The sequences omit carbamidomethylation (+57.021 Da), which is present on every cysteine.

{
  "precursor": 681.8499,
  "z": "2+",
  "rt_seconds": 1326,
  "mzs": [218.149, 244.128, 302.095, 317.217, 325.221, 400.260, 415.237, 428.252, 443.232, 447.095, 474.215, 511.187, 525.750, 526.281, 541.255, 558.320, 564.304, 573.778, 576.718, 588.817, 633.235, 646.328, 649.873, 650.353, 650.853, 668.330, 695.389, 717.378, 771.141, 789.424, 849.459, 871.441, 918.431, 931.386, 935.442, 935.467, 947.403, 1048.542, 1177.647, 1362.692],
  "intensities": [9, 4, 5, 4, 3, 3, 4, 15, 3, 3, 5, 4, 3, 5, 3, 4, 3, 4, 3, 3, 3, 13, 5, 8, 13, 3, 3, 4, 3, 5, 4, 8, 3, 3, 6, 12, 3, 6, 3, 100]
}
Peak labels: 218.149 -> y2 +AK; 317.217 -> y3 +V; 717.378 -> y7; 935.442 -> y9 +M(+15.99)A; 1048.542 -> y10 +L; 588.817 -> y11 2+ +K; 428.252 -> b4; 646.328 -> b6 +M(+15.99)A; 947.403 -> b9 +ADD; 474.215 -> b9 2+; 918.431 -> y9-NH3; 1362.692 -> prec; 302.095 -> int. ADD
Putative peptide: ADKLM(+15.99)AADDVVAK
Confidence in the match: almost certain
Alternative assignments: none
PTMs: oxidation on M5 | Molecular formula: C57H99N15O21S | Monoisotopic mass: 1361.6861 Da | Mass error: -0.6 ppm | Cleavages seen: 7 of 12 | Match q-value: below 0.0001 | Protein: Biotin synthase (bioB, B8H640) | Protein positions: 77-89 | Organism: Caulobacter vibrioides | Observed mass: 1361.685 Da

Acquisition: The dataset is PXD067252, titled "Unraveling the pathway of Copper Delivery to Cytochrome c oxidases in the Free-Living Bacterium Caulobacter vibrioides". Derived from Caulobacter vibrioides NA1000. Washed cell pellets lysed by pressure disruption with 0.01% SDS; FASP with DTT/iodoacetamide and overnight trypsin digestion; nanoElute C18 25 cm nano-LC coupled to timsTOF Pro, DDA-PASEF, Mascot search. Sample conditions: strain: NA1000; material: whole cells. Digestion was done with trypsin. Instrument used: timsTOF Pro.